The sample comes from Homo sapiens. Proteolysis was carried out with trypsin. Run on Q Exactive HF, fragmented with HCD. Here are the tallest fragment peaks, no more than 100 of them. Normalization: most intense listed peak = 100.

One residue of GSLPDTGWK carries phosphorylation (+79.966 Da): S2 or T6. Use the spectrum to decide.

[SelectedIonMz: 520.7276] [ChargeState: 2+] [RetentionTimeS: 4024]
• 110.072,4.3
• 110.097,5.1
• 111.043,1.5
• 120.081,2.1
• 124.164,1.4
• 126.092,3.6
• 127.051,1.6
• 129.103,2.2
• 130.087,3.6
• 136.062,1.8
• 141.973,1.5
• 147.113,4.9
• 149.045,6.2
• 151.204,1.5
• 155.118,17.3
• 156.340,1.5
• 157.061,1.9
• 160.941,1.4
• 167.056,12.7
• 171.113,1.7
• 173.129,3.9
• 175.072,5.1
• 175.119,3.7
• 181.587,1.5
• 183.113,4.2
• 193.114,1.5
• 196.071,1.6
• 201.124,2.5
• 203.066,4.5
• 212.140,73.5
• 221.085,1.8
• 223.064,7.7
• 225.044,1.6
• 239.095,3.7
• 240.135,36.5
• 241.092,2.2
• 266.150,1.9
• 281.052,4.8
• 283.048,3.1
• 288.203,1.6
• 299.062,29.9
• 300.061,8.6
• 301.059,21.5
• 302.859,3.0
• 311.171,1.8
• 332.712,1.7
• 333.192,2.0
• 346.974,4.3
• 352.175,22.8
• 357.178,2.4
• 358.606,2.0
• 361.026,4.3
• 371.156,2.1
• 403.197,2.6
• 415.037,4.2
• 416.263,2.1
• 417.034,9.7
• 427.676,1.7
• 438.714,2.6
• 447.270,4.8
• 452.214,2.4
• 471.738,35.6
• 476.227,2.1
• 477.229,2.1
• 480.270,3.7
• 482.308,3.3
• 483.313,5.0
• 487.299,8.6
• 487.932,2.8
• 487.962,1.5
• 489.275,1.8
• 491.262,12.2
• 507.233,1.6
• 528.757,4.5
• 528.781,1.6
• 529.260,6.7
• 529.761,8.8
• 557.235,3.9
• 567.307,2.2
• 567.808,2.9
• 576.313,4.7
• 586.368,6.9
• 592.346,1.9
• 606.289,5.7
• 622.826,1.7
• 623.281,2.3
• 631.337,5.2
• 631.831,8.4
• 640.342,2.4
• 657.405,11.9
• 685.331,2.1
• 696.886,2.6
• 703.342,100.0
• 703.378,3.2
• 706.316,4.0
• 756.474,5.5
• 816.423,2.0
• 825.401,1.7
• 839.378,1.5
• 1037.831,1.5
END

The peptide is GS[Phospho]LPDTGWK; the site is S2. Placement on S2 fits y6(2+) at 352.175, y4 at 491.262 and y6 at 703.342; placement on T6 does not.

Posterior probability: 0.99
Matched peaks:
* 127.051 = b2-H3PO4
* 129.103 = y1-H2O
* 130.087 = y1-NH3
* 147.113 = y1
* 240.135 = b3-H3PO4
* 333.192 = y2
* 352.175 = y6(2+)
* 371.156 = internal-PDTG
* 452.214 = b5-H3PO4
* 471.738 = precursor-H3PO4(2+)
* 491.262 = y4
* 557.235 = internal-PDTGW
* 606.289 = y5
* 685.331 = y6-H2O
* 703.342 = y6
* 816.423 = y7